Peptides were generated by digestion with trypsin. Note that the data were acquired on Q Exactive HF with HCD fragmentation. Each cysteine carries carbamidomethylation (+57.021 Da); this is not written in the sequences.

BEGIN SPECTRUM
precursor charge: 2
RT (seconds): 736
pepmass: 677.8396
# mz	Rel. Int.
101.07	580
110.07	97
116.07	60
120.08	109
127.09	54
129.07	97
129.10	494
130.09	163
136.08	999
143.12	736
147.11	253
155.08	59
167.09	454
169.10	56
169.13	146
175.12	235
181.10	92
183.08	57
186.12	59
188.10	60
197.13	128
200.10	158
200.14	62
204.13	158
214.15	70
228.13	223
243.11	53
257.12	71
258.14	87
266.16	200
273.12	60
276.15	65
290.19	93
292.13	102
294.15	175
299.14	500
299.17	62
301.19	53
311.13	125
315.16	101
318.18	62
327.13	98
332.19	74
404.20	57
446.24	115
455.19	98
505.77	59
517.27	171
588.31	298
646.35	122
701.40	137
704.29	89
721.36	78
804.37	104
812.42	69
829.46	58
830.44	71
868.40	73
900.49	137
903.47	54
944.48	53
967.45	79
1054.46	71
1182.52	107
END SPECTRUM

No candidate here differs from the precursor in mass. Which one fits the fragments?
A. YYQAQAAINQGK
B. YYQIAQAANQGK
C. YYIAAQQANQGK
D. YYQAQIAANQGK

Answer: D, YYQAQIAANQGK.

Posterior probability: 99%
Fragment matches:
- y1, 147.11
- y2, 204.13
- y3, 332.19
- y4, 446.24
- y5, 517.27
- y6, 588.31
- y7, 701.40
- y8, 829.46
- y9, 900.49
- b2, 327.13
- b3, 455.19
- y1-18, 129.10
- y1-17, 130.09
- y2-18, 186.12
- y3-17, 315.16
- y8-17, 812.42
- a2, 299.14
- int(AAN), 257.12
- imm Q, 101.07
- imm Y, 136.08